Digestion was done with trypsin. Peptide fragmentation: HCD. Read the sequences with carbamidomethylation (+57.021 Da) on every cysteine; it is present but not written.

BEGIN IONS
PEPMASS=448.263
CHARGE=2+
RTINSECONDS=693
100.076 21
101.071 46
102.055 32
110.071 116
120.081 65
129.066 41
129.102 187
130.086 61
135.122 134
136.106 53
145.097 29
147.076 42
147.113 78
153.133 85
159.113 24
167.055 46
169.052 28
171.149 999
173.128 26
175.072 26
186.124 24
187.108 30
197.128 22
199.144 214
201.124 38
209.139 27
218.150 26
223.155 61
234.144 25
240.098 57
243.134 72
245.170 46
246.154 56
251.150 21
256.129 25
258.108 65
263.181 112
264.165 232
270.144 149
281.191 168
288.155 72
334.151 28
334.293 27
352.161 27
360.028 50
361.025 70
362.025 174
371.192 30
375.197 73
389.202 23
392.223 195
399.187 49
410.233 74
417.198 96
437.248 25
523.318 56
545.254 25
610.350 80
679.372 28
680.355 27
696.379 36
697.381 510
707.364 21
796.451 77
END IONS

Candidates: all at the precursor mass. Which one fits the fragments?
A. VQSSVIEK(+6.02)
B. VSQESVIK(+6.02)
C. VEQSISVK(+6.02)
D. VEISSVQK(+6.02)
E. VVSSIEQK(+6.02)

Select E (VVSSIEQK(+6.02)). Count of matched b and y ions: 2 for A, 3 for B, 2 for C, 3 for D and 8 for E.

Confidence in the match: high
Ion assignments: 101.07 (Q immonium) | 102.06 (E immonium) | 135.12 (y1-H2O) | 136.11 (y1-NH3) | 147.08 (int. SS-CO) | 153.13 (y1) | 159.11 (int. VS-CO) | 171.15 (a2) | 173.13 (int. SI-CO) | 175.07 (int. SS) | 187.11 (int. VS) | 199.14 (b2) | 201.12 (int. SI) | 240.10 (int. EQ-H2O) | 243.13 (int. IE) | 258.11 (int. EQ) | 263.18 (y2-H2O) | 264.17 (y2-NH3) | 270.14 (int. SSI-H2O) | 281.19 (y2) | 288.16 (int. SSI) | 371.19 (int. IEQ) | 392.22 (y3-H2O) | 410.23 (y3) | 417.20 (int. SSIE) | 523.32 (y4) | 610.35 (y5) | 679.37 (y6-H2O) | 680.36 (y6-NH3) | 697.38 (y6) | 796.45 (y7)